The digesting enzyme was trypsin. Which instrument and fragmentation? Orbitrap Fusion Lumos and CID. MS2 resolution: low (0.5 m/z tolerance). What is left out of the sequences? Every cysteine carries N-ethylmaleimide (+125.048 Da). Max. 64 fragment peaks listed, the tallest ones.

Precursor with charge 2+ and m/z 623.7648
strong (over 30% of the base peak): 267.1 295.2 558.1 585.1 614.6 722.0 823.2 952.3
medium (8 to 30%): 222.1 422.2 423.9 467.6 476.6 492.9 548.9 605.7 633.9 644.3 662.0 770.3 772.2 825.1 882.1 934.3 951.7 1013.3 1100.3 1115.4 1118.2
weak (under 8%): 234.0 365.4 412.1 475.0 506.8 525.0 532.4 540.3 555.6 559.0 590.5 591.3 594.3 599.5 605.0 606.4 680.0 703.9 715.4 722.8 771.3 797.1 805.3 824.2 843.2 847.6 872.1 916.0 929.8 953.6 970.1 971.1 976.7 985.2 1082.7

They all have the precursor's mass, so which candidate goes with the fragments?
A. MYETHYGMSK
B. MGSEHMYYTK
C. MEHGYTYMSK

A, peptide MYETHYGMSK. Matched ions (b and y): 20 for A, 4 for B and 8 for C.

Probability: 99%
Annotated peaks:
- y2, 234.0
- a2, 267.1
- b2, 295.2
- y7++, 412.1
- y4, 422.2
- b3, 423.9
- y8-H2O++, 467.6
- y8++, 476.6
- b4, 525.0
- y9++, 558.1
- y5, 585.1
- precursor-H2O++, 614.6
- b5-H2O, 644.3
- b5, 662.0
- y6, 722.0
- y6 13C, 722.8
- y7-H2O, 805.3
- y7, 823.2
- y7 13C, 824.2
- b6, 825.1
- b7, 882.1
- y8-H2O, 934.3
- y8, 952.3
- a8, 985.2
- b8, 1013.3
- b9, 1100.3
- y9, 1115.4